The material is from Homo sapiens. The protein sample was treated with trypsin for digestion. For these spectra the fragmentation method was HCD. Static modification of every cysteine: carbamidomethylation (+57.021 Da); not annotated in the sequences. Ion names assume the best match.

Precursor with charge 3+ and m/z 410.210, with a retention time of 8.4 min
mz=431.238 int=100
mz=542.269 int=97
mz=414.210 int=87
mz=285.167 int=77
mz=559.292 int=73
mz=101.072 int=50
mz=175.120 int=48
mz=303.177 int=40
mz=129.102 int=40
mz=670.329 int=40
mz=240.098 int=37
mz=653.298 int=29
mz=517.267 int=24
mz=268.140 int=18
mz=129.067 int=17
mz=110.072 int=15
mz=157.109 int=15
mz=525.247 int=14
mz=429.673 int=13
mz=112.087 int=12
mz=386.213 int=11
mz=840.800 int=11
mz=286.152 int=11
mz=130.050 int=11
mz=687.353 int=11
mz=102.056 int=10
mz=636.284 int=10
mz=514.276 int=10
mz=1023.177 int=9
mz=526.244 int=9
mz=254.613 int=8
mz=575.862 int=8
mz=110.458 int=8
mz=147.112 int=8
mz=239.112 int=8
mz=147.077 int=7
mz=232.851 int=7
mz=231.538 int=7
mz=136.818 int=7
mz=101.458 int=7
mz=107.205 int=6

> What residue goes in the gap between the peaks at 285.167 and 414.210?
The separation is 129.043, consistent with glutamate (E) at residue mass 129.043.

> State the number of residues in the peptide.
It has 9 residues.

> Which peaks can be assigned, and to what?
y1 at 175.120 | y2 at 303.177 | y3 at 431.238 | y4 at 559.292 | y5 at 687.353 | b2 at 285.167 | b3 at 414.210 | b4 at 542.269 | b5 at 670.329 | y1-H2O at 157.109 | y2-NH3 at 286.152 | b2-NH3 at 268.140 | b4-NH3 at 525.247 | b5-NH3 at 653.298 | a3 at 386.213 | a4 at 514.276 | imm. Q at 101.072 | imm. E at 102.056 | imm. R-NH3 at 112.087

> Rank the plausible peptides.
  RQEQQQQQR: firm, 99%